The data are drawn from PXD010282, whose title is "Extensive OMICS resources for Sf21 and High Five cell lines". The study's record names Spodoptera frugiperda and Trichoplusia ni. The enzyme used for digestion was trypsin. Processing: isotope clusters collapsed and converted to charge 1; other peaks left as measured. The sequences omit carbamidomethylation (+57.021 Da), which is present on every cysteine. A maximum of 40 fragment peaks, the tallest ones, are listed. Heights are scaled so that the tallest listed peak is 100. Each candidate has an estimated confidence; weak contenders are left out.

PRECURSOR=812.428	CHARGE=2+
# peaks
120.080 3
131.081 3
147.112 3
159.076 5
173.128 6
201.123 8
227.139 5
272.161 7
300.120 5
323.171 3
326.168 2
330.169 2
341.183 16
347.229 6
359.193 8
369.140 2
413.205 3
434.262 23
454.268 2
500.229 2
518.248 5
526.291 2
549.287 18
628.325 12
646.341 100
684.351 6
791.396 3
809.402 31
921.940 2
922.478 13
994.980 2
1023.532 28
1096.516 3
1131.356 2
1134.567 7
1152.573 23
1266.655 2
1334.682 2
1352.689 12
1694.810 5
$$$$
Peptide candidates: {"SAISLETLYPN[+0.9840]SSLK": "very high"}
Modified residues: deamidation on N11 | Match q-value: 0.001 | Protein's organism: Trichoplusia ni | Neutral mass: 1622.841 Da | Residues the ladder does not order: S1-A2, S13-L14
Ion assignments: 147.112 [y1] | 347.229 [y3] | 434.262 [y4] | 549.287 [y5] | 646.341 [y6] | 809.402 [y7] | 922.478 [y8] | 1023.532 [y9] | 1152.573 [y10] | 1352.689 [y12] | 159.076 [b2] | 272.161 [b3] | 359.193 [b4] | 628.325 [y6-H2O] | 791.396 [y7-H2O] | 1134.567 [y10-H2O] | 1334.682 [y12-H2O] | 341.183 [b4-H2O] | 454.268 [b5-H2O] | 684.351 [b7-H2O] | 131.081 [a2] | 173.128 [internal IS-CO] | 201.123 [internal IS] | 300.120 [internal PN[+0.9840]S]